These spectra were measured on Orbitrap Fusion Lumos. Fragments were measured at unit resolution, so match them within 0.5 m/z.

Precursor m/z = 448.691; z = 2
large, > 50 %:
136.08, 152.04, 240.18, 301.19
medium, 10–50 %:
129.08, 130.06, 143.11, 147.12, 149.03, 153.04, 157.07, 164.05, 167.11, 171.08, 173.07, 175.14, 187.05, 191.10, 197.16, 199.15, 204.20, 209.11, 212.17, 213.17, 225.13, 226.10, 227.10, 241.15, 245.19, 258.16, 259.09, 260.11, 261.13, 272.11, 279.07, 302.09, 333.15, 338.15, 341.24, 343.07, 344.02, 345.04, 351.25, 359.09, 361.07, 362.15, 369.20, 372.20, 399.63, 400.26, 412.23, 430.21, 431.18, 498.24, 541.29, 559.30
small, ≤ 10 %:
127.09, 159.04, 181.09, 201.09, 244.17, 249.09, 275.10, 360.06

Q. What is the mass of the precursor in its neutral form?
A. Using (m/z − 1.00728) × 2, the mass is 895.367 Da.

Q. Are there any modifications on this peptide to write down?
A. Yes, the peptide bears phosphorylation on S1.

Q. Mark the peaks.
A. y1 +K 147.12, y2 +G 204.20, y3 +P 301.19, y4 +E 430.21, y5 +E 559.30, b2 +S(ph)G 225.13, b3 +L 338.15, y1-H2O 129.08, b2-H3PO4 127.09, b3-H3PO4 240.18, b4-H3PO4 369.20, b5-H3PO4 498.24

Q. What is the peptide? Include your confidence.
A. S(ph)GLEEPGK
Confidence: 99%

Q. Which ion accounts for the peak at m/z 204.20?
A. The ion observed at m/z 204.20 is y2. It represents the last 2 residues (GK), charge 1+.

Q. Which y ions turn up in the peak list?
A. y1, y2, y3, y4 and y5.

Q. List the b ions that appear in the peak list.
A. b2 and b3.